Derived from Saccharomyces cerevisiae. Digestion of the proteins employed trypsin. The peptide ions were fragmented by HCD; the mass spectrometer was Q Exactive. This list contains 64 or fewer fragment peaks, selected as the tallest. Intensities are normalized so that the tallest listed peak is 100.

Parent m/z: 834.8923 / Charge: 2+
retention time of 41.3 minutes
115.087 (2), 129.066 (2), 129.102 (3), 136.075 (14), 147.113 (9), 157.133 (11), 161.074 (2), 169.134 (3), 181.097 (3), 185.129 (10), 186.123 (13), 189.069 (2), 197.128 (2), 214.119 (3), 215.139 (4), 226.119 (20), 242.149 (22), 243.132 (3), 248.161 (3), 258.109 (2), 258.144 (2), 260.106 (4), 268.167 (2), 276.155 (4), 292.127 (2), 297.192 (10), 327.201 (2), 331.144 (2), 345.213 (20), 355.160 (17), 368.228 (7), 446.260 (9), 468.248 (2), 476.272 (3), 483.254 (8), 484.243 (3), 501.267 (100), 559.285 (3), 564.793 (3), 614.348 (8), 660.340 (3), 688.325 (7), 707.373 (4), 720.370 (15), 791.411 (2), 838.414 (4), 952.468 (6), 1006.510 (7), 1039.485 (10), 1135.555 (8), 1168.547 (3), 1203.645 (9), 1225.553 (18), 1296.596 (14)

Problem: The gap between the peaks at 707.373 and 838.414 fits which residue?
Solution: The peaks are 131.041 apart, matching methionine (M) with residue mass 131.040.

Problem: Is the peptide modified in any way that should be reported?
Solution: The answer is no.

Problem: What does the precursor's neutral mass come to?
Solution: 1667.770 Da, calculated as (m/z − 1.00728) × 2.

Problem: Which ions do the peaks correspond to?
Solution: y1 (147.11) | y2 (248.16) | y3 (345.21) | y4 (446.26) | y6 (707.37) | y7 (838.41) | y8 (952.47) | y9 (1039.49) | y11 (1225.55) | y12 (1296.60) | b2 (185.13) | b3 (242.15) | y1-H2O (129.10) | y3-H2O (327.20) | a2 (157.13) | int(AGE) (258.11) | int(GMA) (260.11)

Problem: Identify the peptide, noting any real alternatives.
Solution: ALGMAGESNMNFTPTK - 99%

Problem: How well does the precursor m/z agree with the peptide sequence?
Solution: The error is +3.2 ppm, given a calculated m/z of 834.8896.

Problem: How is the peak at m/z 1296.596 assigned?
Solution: It is y12 at m/z 1296.596: the last 12 residues (AGESNMNFTPTK), charge 1+.